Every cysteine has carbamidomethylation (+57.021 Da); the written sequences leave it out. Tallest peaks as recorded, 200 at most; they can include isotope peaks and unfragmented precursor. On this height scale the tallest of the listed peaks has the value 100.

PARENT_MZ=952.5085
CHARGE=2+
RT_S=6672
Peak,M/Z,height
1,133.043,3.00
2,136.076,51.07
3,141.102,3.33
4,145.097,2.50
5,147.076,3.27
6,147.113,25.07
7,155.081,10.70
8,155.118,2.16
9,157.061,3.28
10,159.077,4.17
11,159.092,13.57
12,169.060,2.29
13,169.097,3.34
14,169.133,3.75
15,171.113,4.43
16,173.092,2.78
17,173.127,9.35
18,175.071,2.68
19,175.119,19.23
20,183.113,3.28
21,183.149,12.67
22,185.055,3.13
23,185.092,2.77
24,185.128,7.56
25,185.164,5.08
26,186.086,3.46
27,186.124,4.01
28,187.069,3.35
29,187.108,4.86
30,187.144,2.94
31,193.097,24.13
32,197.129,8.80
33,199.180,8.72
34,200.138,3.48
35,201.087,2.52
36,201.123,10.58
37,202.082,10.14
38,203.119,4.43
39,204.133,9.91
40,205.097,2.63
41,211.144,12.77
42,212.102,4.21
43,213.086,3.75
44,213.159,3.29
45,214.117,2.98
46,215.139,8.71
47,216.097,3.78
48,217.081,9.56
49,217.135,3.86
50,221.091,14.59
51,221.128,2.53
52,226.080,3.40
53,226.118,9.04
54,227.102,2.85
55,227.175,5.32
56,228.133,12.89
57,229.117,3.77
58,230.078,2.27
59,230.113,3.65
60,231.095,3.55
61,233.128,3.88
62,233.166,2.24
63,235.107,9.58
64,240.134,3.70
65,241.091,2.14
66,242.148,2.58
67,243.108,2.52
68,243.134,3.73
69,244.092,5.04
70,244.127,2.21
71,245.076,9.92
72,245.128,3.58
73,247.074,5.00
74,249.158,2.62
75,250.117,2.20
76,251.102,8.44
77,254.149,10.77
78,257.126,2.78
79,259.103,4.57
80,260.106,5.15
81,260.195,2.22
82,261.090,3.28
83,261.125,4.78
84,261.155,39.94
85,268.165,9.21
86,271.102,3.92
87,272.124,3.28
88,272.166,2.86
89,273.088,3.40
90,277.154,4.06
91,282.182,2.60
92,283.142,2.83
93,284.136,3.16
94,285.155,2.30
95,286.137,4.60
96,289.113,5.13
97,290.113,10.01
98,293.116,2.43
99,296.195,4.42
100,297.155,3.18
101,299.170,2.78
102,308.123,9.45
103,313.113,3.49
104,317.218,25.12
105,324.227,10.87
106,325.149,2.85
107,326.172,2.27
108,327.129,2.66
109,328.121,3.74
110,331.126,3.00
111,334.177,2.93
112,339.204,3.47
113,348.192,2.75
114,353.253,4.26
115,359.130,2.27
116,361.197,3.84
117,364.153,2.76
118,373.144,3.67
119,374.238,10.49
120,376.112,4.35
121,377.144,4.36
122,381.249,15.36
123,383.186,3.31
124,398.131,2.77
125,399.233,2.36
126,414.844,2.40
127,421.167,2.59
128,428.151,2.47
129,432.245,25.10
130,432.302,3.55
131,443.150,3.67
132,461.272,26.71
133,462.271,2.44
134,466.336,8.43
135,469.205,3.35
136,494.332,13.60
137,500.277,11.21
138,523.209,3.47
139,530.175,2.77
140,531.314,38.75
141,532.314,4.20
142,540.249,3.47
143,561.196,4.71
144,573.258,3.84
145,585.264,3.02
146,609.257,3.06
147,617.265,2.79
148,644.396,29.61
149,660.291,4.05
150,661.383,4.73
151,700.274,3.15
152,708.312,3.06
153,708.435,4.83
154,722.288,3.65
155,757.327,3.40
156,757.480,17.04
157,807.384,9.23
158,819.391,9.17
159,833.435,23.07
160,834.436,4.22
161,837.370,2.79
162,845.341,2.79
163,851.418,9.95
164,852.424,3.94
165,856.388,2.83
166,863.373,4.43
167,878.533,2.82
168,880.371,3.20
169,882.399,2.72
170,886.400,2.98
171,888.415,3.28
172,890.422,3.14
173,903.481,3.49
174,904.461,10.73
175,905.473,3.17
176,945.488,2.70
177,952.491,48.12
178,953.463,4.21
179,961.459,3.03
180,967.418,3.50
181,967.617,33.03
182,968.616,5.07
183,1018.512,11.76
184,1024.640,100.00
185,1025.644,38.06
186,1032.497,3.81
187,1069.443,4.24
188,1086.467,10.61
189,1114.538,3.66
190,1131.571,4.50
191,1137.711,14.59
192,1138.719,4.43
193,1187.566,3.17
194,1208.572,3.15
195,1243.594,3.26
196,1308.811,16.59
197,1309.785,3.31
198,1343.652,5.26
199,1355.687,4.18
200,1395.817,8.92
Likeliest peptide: GYSSNSGNIGPLLIVDGLK
Certainty: 98%
Modified residues: none
Chemical formula: C84H138N22O28
Calculated monoisotopic mass: 1903.0051 Da
Bonds covered: 13 of 18
Observed mass: 1903.002 Da
Annotated peaks:
136.08	imm. Y
147.08	internal SS-28
147.11	y1
155.08	internal GP
157.06	internal SS-18
171.11	internal IG
175.07	internal SS
183.15	internal PL-28
185.16	internal IV-28
193.10	a2
199.18	internal LL-28
200.14	internal NI-28
202.08	internal SN
211.14	internal PL
213.16	internal IV
221.09	b2
227.18	internal LL
228.13	internal NI
241.09	internal NSG-18
251.10	internal YS
259.10	internal NSG
260.20	y2
268.17	internal IGP
271.10	internal SSN-18
272.12	internal VDG
285.16	internal GNI
286.14	internal DGL
289.11	internal SSN
290.11	b3-18
308.12	b3
317.22	y3
324.23	internal PLL
373.14	internal NSGN
377.14	b4-18
381.25	internal IGPL
432.25	y4
531.31	y5
532.31	y5 iso1
644.40	y6
757.48	y7
880.37	b9
967.62	y9
968.62	y9 iso1
1024.64	y10
1025.64	y10 iso1
1137.71	y11
1138.72	y11 iso1
1243.59	b13-17
1355.69	b14-18
1395.82	y14

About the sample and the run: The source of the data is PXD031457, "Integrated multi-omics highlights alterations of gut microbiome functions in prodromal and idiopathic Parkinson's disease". Sample conditions: organism: human gut metagenome; material: feces. Digestion of the proteins employed trypsin. Source instrument: Q Exactive HF.